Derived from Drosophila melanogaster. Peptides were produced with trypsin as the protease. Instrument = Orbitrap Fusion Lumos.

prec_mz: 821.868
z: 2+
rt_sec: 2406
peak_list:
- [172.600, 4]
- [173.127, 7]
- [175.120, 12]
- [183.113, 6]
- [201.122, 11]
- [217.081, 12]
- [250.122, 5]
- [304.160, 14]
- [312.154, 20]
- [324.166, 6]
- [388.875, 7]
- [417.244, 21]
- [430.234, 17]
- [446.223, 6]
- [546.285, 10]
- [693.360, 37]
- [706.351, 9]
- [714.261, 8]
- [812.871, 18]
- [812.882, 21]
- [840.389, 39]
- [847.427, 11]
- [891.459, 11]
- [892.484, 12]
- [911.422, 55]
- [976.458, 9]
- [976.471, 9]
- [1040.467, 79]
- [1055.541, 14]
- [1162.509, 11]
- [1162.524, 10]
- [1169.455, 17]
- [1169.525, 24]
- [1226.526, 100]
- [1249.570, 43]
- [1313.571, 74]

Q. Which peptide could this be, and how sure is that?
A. LSESGEEAM(+15.99)FELER
Reliability: confident, 99%

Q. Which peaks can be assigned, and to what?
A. 1226.526: y10+ | 1040.467: y8+ | 1313.571: y11+ | 911.422: y7+ | 1249.570: y11-CH4SO+ | 840.389: y6+ | 693.360: y5+ | 1169.525: y9+ | 417.244: y3+ | 312.154: b3-H2O+ | 812.871: parent-H2O++ | 304.160: y2+ | 175.120: y1+ | 217.081: int. SE | 847.427: y7-CH4SO+ | 201.122: b2+ | 546.285: y4+ | 976.471: y8-CH4SO+ | 173.127: a2+ | 183.113: b2-H2O+

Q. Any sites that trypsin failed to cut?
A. Count: 0.

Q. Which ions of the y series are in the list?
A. y1, y2, y3, y4, y5, y6, y7, y8, y9, y10 and y11.

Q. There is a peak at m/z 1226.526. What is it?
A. For m/z 1226.526, the assignment is y10+: the last 10 residues (GEEAMFELER), charge 1+.

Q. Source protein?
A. Houki (Hou, Q9VWS1), residues 129 to 142.